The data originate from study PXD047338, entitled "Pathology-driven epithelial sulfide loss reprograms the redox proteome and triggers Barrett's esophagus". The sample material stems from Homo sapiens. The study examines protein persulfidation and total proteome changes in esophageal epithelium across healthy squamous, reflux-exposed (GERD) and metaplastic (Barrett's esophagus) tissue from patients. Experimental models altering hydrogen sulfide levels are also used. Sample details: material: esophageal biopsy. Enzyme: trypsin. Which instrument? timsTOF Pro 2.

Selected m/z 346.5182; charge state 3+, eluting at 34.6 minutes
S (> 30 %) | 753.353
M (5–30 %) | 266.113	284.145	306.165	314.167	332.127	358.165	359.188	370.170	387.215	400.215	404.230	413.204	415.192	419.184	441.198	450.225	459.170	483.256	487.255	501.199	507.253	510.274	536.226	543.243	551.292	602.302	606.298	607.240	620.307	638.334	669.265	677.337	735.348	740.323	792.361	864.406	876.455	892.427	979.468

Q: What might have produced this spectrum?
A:
1. VGKDSFWAK [very strong]

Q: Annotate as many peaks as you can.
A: b4 = 400.215 | y3 = 404.230 | b5 = 487.255 | y4 = 551.292 | y5-H2O = 620.307 | y5 = 638.334 | y6-H2O = 735.348 | y6 = 753.353